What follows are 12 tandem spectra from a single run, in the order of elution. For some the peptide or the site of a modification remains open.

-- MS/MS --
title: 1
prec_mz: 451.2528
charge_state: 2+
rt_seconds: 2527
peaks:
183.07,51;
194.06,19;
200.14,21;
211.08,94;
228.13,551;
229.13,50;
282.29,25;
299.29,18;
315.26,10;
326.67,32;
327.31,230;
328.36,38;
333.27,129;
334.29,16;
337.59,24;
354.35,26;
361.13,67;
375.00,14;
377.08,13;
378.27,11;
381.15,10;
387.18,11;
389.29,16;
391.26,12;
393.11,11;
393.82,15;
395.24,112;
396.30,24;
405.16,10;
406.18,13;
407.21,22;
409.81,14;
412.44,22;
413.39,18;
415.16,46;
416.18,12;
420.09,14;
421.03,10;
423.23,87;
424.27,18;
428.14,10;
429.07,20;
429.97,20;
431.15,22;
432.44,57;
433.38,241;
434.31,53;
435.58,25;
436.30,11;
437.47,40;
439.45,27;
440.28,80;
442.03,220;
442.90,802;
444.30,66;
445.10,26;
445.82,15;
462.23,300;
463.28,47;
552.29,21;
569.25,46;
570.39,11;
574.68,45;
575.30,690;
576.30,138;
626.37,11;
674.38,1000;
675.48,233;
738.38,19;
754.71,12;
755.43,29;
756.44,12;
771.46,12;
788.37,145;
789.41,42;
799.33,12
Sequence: LNVIEGEK [99%]
PTMs: none; Formula: C39H68N10O14; Calculated mass: 900.4916 Da; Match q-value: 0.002; From protein: RNA-binding protein KhpA (khpA, O51639); Species: Borreliella burgdorferi; Order taken from the database: G6-E7
Peak assignments: 333.27: y3 | 462.23: y4 | 575.30: y5 | 674.38: y6 | 788.37: y7 | 228.13: b2 | 327.31: b3 | 440.28: b4 | 569.25: b5 | 755.43: b7 | 444.30: y4-H2O | 211.08: b2-NH3 | 423.23: b4-NH3 | 552.29: b5-NH3 | 200.14: a2 | 442.03: prec-H2O²⁺ | 424.27: b4-NH3 13C | 463.28: y4 13C | 570.39: b5 13C | 576.30: y5 13C | 675.48: y6 13C | 756.44: b7 13C | 789.41: y7 13C

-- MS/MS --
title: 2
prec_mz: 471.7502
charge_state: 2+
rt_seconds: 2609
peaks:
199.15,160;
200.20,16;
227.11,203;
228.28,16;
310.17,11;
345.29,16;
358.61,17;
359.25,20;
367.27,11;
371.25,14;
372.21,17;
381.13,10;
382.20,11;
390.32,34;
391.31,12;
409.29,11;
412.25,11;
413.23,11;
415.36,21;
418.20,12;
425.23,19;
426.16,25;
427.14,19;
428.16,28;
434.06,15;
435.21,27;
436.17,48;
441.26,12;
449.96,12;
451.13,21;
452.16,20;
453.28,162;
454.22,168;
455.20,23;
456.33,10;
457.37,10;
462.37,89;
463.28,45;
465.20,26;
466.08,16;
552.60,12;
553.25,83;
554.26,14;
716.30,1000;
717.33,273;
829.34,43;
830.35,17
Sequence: ILYYQDK [90%]
PTMs: none; Formula: C45H67N9O13; Calculated mass: 941.4858 Da; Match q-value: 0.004; From protein: C4-type zinc ribbon domain-containing protein (BB_0713, O51655); Species: Borreliella burgdorferi; Order taken from the database: Y3-K7
Peak assignments: 716.30: y5 | 829.34: y6 | 415.36: y6²⁺ | 227.11: b2 | 199.15: a2 | 553.25: y4 or b4 | 462.37: prec-H2O²⁺ | 717.33: y5 13C | 830.35: y6 13C

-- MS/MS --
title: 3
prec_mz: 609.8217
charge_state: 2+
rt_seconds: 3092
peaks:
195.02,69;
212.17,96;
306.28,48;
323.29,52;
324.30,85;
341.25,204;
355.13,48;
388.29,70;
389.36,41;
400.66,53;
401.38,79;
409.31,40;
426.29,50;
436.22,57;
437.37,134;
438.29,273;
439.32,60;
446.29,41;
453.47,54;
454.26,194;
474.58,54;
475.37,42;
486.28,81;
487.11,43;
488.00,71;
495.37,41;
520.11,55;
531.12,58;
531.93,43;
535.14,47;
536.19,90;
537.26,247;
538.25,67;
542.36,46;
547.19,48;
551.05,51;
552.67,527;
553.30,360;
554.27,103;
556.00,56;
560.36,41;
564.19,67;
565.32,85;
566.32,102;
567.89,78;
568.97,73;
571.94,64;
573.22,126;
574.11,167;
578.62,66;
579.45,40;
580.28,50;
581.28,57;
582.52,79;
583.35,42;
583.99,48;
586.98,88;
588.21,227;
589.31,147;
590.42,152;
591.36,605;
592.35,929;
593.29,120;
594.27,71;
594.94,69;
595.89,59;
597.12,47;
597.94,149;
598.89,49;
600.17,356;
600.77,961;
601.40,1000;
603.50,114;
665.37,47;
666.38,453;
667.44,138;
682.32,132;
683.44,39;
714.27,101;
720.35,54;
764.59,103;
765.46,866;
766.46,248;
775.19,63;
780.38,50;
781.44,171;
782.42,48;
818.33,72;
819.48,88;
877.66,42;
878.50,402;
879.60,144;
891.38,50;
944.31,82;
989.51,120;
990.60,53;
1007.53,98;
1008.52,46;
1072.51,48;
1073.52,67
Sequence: NPEIVEVYQK [99%]
PTMs: none; Formula: C55H87N13O18; Calculated mass: 1217.6292 Da; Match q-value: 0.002; From protein: Protein GrpE (grpE, P28609); Species: Borreliella burgdorferi; Order taken from the database: Y8-Q9
Peak assignments: 438.29: y3 | 537.26: y4 | 666.38: y5 | 765.46: y6 | 878.50: y7 | 1007.53: y8 | 552.67: y9²⁺ | 212.17: b2 | 341.25: b3 | 454.26: b4 | 553.30: b5 | 682.32: b6 | 781.44: b7 | 1072.51: b9 | 989.51: y8-H2O | 195.02: b2-NH3 | 324.30: b3-NH3 | 436.22: b4-H2O | 437.37: b4-NH3 | 665.37: b6-NH3 | 426.29: a4 | 600.77: prec-H2O²⁺ | 439.32: y3 13C | 538.25: y4 13C | 554.27: b5 13C | 667.44: y5 13C | 683.44: b6 13C | 766.46: y6 13C | 782.42: b7 13C | 879.60: y7 13C | 1008.52: y8 13C

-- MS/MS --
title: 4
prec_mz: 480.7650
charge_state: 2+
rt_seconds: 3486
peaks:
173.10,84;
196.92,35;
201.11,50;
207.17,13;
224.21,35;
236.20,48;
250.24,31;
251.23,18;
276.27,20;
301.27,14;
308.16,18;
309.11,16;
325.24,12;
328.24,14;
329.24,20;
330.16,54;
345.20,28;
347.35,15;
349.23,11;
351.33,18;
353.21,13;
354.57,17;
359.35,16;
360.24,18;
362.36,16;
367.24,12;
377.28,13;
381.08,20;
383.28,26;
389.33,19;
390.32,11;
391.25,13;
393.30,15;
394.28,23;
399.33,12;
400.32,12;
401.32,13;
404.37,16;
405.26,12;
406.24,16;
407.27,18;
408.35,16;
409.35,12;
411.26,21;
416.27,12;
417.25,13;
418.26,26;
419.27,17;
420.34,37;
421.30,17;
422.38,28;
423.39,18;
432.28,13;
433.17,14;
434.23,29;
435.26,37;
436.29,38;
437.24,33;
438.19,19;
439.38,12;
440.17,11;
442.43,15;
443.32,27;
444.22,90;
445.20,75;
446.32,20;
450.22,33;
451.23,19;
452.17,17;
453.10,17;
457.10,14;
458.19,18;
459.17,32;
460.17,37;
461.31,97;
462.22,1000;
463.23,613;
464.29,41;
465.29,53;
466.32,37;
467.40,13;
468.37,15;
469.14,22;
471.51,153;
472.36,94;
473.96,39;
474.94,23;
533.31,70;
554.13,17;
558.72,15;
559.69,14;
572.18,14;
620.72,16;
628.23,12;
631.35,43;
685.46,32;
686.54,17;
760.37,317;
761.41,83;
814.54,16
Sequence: SLEEIIEK [99%]
PTMs: none; Formula: C42H73N9O16; Calculated mass: 959.5175 Da; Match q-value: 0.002; From protein: DNA-directed RNA polymerase subunit alpha (rpoA, O51455); Species: Borreliella burgdorferi; Order taken from the database: S1-L2, E7-K8
Peak assignments: 631.35: y5 | 760.37: y6 | 201.11: b2 | 330.16: b3 | 459.17: b4 | 685.46: b6 | 173.10: a2 | 471.51: prec-H2O²⁺ | 686.54: b6 13C | 761.41: y6 13C

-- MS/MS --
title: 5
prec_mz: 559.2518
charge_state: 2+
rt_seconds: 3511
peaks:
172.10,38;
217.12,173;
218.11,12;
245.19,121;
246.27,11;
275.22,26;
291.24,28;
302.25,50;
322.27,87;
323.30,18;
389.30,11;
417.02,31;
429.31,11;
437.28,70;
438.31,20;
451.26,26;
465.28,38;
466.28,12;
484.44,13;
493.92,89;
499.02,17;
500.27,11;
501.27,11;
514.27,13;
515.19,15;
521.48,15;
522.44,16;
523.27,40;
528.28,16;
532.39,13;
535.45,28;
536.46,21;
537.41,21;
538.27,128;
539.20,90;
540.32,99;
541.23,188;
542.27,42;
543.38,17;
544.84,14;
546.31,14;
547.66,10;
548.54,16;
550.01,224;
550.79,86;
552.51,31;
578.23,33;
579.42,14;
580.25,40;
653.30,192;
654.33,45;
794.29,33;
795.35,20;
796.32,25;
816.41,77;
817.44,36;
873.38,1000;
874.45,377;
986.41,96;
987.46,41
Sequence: MLGYDSEFR [99%]
PTMs: none; Formula: C49H72N12O16S; Calculated mass: 1116.4910 Da; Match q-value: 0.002; From protein: Neutrophil activating protein A (NapA) (napA, O51633); Species: Borreliella burgdorferi; Order taken from the database: F8-R9
Peak assignments: 322.27: y2 | 451.26: y3 | 538.27: y4 | 653.30: y5 | 816.41: y6 | 873.38: y7 | 986.41: y8 | 493.92: y8²⁺ | 245.19: b2 | 302.25: b3 | 465.28: b4 | 580.25: b5 | 796.32: b7 | 217.12: a2 | 550.01: prec-H2O²⁺ | 466.28: b4 13C | 654.33: y5 13C | 817.44: y6 13C | 874.45: y7 13C | 987.46: y8 13C

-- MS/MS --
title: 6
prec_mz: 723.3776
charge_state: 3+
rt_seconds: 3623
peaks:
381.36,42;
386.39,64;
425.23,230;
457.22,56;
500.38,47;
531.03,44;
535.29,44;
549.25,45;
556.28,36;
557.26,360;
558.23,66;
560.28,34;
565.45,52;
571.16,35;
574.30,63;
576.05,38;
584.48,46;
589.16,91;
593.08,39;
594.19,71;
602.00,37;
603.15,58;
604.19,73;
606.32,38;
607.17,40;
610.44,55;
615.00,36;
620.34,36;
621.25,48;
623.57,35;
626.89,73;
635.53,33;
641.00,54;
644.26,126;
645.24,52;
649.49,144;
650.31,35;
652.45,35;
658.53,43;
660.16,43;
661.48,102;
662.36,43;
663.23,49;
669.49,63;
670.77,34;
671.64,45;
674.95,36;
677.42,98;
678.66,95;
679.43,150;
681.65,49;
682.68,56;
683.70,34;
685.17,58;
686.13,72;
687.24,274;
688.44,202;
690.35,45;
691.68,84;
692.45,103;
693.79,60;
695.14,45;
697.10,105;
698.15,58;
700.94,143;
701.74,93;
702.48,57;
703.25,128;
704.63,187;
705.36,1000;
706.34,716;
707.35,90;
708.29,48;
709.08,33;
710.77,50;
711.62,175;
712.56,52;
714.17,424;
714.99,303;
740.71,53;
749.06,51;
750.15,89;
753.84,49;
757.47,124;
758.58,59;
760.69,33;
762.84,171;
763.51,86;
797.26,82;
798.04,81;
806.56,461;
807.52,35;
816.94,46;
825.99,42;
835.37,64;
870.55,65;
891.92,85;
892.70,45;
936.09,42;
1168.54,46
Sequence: EQGVVNDKDTVIIISGNPNR [80%]; or none of these [20%]
Peak assignments: 500.38: y4 | 557.26: y5 | 644.26: y6 | 757.47: y7 | 714.17: y13²⁺ | 806.56: b15²⁺ | 891.92: b17²⁺ | 558.23: y5 13C | 645.24: y6 13C | 758.58: y7 13C

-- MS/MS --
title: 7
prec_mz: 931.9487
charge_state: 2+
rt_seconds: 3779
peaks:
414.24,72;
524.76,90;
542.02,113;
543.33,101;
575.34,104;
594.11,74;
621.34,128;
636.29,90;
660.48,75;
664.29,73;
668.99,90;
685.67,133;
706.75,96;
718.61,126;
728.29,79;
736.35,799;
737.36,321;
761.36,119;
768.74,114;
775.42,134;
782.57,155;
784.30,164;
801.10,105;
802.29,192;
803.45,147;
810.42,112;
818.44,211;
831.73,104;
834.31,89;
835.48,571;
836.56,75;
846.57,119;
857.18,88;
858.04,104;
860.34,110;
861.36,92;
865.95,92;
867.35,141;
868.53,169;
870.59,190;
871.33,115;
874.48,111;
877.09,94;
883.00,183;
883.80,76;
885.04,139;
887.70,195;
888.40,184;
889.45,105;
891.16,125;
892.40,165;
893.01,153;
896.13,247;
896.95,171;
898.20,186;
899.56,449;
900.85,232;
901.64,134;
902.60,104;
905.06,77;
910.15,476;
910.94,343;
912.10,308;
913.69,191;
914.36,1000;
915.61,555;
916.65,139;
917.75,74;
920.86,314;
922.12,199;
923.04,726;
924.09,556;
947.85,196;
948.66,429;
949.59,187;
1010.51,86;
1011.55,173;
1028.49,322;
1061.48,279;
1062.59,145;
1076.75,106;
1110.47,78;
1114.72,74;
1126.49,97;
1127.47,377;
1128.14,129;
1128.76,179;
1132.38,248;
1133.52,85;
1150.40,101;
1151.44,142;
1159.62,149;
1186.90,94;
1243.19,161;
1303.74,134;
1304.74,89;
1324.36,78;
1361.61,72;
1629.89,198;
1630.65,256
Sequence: DIDSEGNALLVDSSNVSK [99%]
PTMs: none; Formula: C76H127N21O33; Calculated mass: 1861.8905 Da; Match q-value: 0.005; From protein: Plasmid cp32-6, possible partition proteins (O68239); Species: Borreliella burgdorferi; Order taken from the database: I2-E5, G6-A8, S13-V16, S17-K18
Peak assignments: 621.34: y6 | 736.35: y7 | 835.48: y8 | 948.66: y9 | 1061.48: y10 | 1303.74: y13 | 874.48: y17²⁺ | 802.29: b8 | 915.61: b9 | 1028.49: b10 | 1127.47: b11 | 1629.89: b16 | 1114.72: y11-H2O | 414.24: b4-NH3 | 784.30: b8-H2O | 1010.51: b10-H2O | 1011.55: b10-NH3 | 1110.47: b11-NH3 | 923.04: prec-H2O²⁺ | 737.36: y7 13C | 836.56: y8 13C | 916.65: b9 13C | 949.59: y9 13C | 1062.59: y10 13C | 1304.74: y13 13C

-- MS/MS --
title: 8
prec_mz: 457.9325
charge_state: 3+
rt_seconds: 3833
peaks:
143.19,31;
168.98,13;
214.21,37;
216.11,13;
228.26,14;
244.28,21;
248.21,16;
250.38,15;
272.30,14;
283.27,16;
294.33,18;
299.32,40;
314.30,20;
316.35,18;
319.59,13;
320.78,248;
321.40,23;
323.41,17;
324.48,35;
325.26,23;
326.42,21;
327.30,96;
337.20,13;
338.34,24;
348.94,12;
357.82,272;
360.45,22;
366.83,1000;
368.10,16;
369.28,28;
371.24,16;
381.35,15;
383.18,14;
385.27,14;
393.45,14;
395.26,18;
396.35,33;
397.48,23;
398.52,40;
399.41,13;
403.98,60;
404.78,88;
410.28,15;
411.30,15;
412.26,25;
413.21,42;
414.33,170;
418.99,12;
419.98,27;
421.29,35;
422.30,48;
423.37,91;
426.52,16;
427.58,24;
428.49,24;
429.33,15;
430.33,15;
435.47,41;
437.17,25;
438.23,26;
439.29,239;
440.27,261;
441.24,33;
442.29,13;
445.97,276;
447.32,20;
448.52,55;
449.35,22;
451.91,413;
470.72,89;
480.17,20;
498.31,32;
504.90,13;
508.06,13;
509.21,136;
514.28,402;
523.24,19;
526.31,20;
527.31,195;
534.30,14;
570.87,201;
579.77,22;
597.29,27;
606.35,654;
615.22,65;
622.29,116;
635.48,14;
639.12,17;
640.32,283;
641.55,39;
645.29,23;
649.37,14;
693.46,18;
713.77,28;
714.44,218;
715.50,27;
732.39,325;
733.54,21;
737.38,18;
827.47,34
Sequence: AAALSIIPTSTGAAK [99%]
PTMs: none; Formula: C60H106N16O20; Calculated mass: 1370.7769 Da; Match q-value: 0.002; From protein: Glyceraldehyde-3-phosphate dehydrogenase (gap, P46795); Species: Borreliella burgdorferi; Order taken from the database: P8-S10, G12-K15
Peak assignments: 447.32: y5 | 732.39: y8 | 366.83: y8²⁺ | 423.37: y9²⁺ | 143.19: b2 | 214.21: b3 | 327.30: b4 | 414.33: b5 | 527.31: b6 | 640.32: b7 | 320.78: b7²⁺ | 514.28: b11²⁺ | 714.44: y8-H2O | 357.82: y8-H2O²⁺ | 570.87: y12-H2O²⁺ | 606.35: y13-H2O²⁺ | 509.21: b6-H2O | 451.91: prec-H2O³⁺ | 715.50: y8-H2O 13C | 733.54: y8 13C

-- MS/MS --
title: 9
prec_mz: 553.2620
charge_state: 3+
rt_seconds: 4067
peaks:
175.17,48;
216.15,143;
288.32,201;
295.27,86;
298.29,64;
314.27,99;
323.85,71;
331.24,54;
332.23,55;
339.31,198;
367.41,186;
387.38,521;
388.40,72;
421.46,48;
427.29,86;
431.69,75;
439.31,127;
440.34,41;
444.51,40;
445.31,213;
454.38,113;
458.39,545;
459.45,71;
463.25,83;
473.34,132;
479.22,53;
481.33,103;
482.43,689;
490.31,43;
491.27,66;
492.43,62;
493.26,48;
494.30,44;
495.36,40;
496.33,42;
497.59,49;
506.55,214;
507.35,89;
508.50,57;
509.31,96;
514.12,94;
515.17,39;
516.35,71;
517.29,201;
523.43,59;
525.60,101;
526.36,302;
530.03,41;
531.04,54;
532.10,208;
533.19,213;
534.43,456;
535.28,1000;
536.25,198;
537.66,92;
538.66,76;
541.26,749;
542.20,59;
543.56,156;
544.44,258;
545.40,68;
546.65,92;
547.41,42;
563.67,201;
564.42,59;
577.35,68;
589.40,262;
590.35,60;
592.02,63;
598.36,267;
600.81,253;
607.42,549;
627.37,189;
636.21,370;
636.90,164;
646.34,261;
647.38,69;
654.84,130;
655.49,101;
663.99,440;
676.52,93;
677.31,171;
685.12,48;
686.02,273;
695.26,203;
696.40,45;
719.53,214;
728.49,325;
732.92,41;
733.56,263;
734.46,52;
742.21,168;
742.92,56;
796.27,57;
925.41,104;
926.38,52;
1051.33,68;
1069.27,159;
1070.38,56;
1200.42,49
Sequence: DSELSYTESGMAVLR [99%]
PTMs: none; Formula: C69H112N18O27S; Calculated mass: 1656.7665 Da; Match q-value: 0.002; From protein: Single-stranded DNA-binding protein (ssb, O51141); Species: Borreliella burgdorferi; Order taken from the database: D1-S2, L14-R15
Peak assignments: 288.32: y2 | 387.38: y3 | 458.39: y4 | 589.40: y5 | 295.27: y5²⁺ | 646.34: y6 | 733.56: y7 | 367.41: y7²⁺ | 431.69: y8²⁺ | 482.43: y9²⁺ | 607.42: y11²⁺ | 663.99: y12²⁺ | 728.49: y13²⁺ | 332.23: b3 | 445.31: b4 | 532.10: b5 | 695.26: b6 | 796.27: b7 | 925.41: b8 | 463.25: b8²⁺ | 535.28: b10²⁺ | 1200.42: b11 | 600.81: b11²⁺ | 636.21: b12²⁺ | 686.02: b13²⁺ | 719.53: y13-H2O²⁺ | 427.29: b4-H2O | 454.38: b8-H2O²⁺ | 526.36: b10-H2O²⁺ | 627.37: b12-H2O²⁺ | 388.40: y3 13C | 459.45: y4 13C | 590.35: y5 13C | 647.38: y6 13C | 696.40: b6 13C | 734.46: y7 13C | 926.38: b8 13C

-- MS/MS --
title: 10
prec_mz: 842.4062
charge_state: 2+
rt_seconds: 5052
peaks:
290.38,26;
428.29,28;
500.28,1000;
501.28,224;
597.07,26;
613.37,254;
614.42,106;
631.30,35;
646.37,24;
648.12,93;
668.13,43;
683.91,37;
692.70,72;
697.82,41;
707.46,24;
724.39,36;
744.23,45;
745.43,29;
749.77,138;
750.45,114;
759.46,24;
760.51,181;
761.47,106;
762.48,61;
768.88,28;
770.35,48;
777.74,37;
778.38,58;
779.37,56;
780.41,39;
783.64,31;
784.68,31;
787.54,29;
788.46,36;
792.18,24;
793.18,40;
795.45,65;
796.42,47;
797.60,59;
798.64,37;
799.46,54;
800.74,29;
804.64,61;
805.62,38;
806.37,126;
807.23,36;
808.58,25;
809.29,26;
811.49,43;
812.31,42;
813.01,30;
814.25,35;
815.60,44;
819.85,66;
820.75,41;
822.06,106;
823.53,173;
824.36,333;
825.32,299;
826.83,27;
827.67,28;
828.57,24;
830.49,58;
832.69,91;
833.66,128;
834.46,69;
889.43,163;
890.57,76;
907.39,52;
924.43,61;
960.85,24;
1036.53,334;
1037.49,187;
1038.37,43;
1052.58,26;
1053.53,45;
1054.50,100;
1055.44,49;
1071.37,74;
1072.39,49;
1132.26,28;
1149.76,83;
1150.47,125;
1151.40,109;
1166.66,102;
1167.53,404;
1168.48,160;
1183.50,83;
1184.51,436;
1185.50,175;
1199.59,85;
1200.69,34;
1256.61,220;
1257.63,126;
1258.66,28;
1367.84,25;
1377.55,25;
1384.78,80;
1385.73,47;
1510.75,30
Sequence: NANQGYFEFLPIDR [99%]
PTMs: none; Formula: C77H110N20O23; Calculated mass: 1682.8053 Da; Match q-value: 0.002; From protein: SIMPL domain-containing protein (BB_K13, O50817); Species: Borreliella burgdorferi; Order taken from the database: N1-A2, P11-R14
Peak assignments: 500.28: y4 | 613.37: y5 | 760.51: y6 | 889.43: y7 | 1036.53: y8 | 1199.59: y9 | 1256.61: y10 | 1384.78: y11 | 749.77: y12²⁺ | 428.29: b4 | 648.12: b6 | 795.45: b7 | 924.43: b8 | 1071.37: b9 | 1184.51: b10 | 631.30: b6-NH3 | 778.38: b7-NH3 | 907.39: b8-NH3 | 1054.50: b9-NH3 | 1167.53: b10-NH3 | 1377.55: b12-NH3 | 833.66: prec-H2O²⁺ | 501.28: y4 13C | 614.42: y5 13C | 761.47: y6 13C | 890.57: y7 13C | 1037.49: y8 13C | 1055.44: b9-NH3 13C | 1072.39: b9 13C | 1168.48: b10-NH3 13C | 1185.50: b10 13C | 1200.69: y9 13C | 1257.63: y10 13C | 1385.73: y11 13C

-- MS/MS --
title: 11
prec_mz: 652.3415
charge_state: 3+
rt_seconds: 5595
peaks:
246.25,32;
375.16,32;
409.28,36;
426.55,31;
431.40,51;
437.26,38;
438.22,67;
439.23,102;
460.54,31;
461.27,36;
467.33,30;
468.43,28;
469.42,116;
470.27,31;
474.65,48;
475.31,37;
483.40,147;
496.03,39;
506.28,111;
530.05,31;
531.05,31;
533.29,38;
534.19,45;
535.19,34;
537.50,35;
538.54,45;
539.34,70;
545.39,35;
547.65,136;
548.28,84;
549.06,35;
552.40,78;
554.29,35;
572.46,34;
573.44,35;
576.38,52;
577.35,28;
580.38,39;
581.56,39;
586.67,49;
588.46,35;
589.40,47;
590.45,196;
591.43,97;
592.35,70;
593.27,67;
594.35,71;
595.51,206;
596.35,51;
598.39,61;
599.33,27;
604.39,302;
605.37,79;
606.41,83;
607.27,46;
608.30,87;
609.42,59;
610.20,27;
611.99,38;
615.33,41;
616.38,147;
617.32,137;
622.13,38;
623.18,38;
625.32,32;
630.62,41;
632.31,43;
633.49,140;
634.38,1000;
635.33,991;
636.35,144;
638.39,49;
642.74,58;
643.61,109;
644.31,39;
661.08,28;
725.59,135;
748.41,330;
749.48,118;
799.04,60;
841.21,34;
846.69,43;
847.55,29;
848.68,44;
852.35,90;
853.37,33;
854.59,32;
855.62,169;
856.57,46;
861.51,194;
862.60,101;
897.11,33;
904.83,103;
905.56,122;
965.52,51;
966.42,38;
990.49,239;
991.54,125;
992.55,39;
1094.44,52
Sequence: MKEYGNEIELIEFIVK [99%]
PTMs: none; Formula: C90H143N19O27S; Calculated mass: 1954.0122 Da; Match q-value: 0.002; From protein: RNA-binding protein KhpA (khpA, O51639); Species: Borreliella burgdorferi; Order taken from the database: M1-E7, F13-I14
Peak assignments: 506.28: y4 | 635.33: y5 | 748.41: y6 | 861.51: y7 | 990.49: y8 | 852.35: b7 | 483.40: b8²⁺ | 1094.44: b9 | 547.65: b9²⁺ | 604.39: b10²⁺ | 725.59: b12²⁺ | 855.62: b14²⁺ | 904.83: b15²⁺ | 534.19: b4-H2O | 636.35: y5 13C | 749.48: y6 13C | 853.37: b7 13C | 862.60: y7 13C | 991.54: y8 13C

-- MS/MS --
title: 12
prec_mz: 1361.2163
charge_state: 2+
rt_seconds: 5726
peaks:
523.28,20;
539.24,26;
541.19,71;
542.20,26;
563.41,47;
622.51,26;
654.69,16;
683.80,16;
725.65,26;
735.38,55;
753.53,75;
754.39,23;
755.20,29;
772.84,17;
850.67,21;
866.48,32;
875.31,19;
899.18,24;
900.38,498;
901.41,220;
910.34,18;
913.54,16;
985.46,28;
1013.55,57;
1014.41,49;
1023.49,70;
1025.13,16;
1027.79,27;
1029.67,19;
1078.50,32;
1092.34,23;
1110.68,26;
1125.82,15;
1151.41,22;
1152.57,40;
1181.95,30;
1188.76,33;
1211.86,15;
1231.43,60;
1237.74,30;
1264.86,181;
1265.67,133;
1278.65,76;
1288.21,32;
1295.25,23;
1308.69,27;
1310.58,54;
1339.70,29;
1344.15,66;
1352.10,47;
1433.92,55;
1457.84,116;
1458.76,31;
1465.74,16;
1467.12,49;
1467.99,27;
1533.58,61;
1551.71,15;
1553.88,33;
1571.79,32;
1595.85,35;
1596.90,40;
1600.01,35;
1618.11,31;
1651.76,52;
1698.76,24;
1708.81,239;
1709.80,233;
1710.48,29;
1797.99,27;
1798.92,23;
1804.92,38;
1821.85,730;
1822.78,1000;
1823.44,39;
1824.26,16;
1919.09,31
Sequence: ILYYQDKVQISDEIIPGSLADLVE [99%]
PTMs: none; Formula: C124H197N27O41; Calculated mass: 2720.4160 Da; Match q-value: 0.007; From protein: C4-type zinc ribbon domain-containing protein (BB_0713, O51655); Species: Borreliella burgdorferi; Order taken from the database: I1-K7, S11-E13, G17-E24
Peak assignments: 900.38: y9 | 1013.55: y10 | 1457.84: y14 | 1698.76: y16 | 1797.99: y17 | 1023.49: b8 | 1151.41: b9 | 1264.86: b10 | 1595.85: b13 | 1708.81: b14 | 1821.85: b15 | 1919.09: b16 | 1237.74: y12-H2O | 1804.92: b15-NH3 | 901.41: y9 13C | 1265.67: b10 13C | 1458.76: y14 13C | 1596.90: b13 13C | 1709.80: b14 13C | 1798.92: y17 13C | 1822.78: b15 13C

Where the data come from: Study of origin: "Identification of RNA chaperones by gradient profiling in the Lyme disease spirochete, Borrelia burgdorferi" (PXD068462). Material from Borreliella burgdorferi was analysed. Cell lysate separated on 10-40% glycerol gradient into 20 fractions; filter-aided SDS/urea digestion with trypsin, C18 desalting; nanoAcquity BEH C18 nanoLC, LTQ Orbitrap Velos, top-10 data-dependent CID, label-free. Sample details: run type: fraction series; strain: B31-5A4; material: cell lysate; medium: BSK-II medium; extract: glycerol gradient 10-40% fraction; fraction: fraction 4. The proteins underwent trypsin digestion. Measured on LTQ Orbitrap Velos (CID). Fragment masses are of low resolution, good to about 0.5 m/z.